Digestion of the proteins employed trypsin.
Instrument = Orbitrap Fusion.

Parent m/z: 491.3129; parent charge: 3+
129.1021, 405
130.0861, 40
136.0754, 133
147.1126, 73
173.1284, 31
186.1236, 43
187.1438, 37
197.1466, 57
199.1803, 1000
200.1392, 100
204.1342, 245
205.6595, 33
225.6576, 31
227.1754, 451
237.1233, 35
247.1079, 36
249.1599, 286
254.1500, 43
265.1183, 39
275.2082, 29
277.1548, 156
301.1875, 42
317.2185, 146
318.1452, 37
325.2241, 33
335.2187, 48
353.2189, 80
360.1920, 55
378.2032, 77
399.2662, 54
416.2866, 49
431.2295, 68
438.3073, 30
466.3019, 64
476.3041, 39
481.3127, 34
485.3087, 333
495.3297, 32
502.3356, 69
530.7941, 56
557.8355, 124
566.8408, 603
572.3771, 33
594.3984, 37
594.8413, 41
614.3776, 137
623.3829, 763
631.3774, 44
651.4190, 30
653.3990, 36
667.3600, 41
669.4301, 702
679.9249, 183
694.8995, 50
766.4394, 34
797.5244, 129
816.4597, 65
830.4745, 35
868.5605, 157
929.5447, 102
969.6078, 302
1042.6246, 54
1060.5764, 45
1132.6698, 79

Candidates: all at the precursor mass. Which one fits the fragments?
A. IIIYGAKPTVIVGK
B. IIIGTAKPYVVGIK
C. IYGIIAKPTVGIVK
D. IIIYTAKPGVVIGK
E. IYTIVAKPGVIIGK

Best fit: D

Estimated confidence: 99%
Assignments:
- 199.1803: a2
- 623.3829: y12 2+
- 669.4301: y7
- 566.8408: y11 2+
- 227.1754: b2
- 129.1021: y1-H2O
- 485.3087: y10 2+
- 969.6078: y10
- 249.1599: int IY-CO
- 204.1342: y2
- 679.9249: y13 2+
- 868.5605: y9
- 277.1548: int IY
- 317.2185: y3
- 614.3776: y12-H2O 2+
- 136.0754: Y immonium
- 797.5244: y8
- 557.8355: y11-H2O 2+
- 200.1392: int AK
- 353.2189: int PGVV
- 1132.6698: y11
- 378.2032: int IYT
- 147.1126: y1
- 466.3019: int PGVVI
- 360.1920: int IYT-H2O
- 399.2662: y8 2+
- 416.2866: y4
- 335.2187: y7 2+
- 254.1500: int PGV
- 186.1236: y2-H2O
- 301.1875: int TAK
- 130.0861: y1-NH3
- 476.3041: y10-H2O 2+
- 265.1183: int YT
- 247.1079: int YT-H2O
- 237.1233: int YT-CO
- 572.3771: y6